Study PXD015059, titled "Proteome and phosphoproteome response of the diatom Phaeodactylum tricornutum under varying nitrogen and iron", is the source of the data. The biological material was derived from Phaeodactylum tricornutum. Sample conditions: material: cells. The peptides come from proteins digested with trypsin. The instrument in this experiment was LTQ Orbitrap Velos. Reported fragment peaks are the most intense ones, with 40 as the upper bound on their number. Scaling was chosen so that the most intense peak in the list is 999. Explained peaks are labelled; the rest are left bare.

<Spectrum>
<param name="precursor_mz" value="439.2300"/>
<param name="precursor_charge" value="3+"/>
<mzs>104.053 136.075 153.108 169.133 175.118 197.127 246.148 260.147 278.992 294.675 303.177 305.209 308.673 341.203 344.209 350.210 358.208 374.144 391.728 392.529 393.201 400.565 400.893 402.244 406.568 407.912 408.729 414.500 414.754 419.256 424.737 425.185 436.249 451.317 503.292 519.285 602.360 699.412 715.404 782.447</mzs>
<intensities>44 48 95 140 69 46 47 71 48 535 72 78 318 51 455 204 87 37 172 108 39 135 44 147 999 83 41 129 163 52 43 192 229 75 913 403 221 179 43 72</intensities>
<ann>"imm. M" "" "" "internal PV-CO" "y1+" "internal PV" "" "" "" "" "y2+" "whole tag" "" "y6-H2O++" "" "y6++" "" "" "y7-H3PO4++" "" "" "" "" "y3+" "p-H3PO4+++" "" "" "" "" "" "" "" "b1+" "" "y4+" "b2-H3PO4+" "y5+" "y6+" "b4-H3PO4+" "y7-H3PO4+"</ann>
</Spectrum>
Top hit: [+304.2054]-MT[+79.9663]PVTVQR
P(correct): 99%
Calculated mass: 1314.6674 Da
Precursor error: +0.6 ppm
Share of listed intensity explained: 59%
Bonds covered: 7 of 7
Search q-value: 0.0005
Organism: Phaeodactylum tricornutum
Order taken from the database: none